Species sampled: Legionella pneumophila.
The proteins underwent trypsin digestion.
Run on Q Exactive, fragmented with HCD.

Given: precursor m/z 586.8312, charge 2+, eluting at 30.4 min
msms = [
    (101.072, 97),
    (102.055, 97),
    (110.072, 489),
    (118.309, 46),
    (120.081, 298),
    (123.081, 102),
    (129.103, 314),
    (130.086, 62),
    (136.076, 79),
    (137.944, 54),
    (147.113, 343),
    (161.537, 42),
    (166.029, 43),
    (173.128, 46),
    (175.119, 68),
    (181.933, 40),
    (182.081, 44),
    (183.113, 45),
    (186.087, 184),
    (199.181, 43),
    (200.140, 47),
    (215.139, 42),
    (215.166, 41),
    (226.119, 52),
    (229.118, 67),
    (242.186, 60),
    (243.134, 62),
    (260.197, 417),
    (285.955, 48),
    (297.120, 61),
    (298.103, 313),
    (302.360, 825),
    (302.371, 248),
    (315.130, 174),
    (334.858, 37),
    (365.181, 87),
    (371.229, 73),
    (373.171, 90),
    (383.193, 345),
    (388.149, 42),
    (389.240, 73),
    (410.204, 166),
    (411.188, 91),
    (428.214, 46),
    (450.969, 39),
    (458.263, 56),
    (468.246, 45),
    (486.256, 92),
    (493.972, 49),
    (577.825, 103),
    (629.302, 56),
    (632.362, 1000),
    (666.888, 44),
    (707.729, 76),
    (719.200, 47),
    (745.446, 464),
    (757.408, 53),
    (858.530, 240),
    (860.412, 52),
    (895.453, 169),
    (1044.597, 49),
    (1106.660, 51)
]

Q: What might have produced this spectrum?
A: QGELIGSVEIK, 0.99

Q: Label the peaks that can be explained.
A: 101.072 -> a1 | 102.055 -> imm. E | 129.103 -> y1-H2O | 130.086 -> y1-NH3 | 147.113 -> y1 | 186.087 -> b2 | 215.139 -> internal EL-CO | 229.118 -> internal VE | 242.186 -> y2-H2O | 243.134 -> internal EL | 260.197 -> y2 | 297.120 -> b3-H2O | 298.103 -> b3-NH3 | 315.130 -> b3 | 371.229 -> y3-H2O | 373.171 -> internal GSVE | 389.240 -> y3 | 410.204 -> b4-H2O | 411.188 -> b4-NH3 | 428.214 -> b4 | 577.825 -> p-H2O^2 | 632.362 -> y6 | 745.446 -> y7 | 858.530 -> y8 | 895.453 -> b9-H2O | 1044.597 -> y10

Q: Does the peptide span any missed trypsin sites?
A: No missed cleavages.

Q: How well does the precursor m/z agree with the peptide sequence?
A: The calculated value is m/z 586.8297, and the resulting error is +2.6 ppm.

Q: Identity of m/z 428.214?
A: Ion b4 is the peak at m/z 428.214: the first 4 residues (QGEL), charge 1+.

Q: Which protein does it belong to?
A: Protein BatD (JBK99_14040, A0AAN5Q5C9), residues 325 to 335 (other genes whose proteins hold it: 2).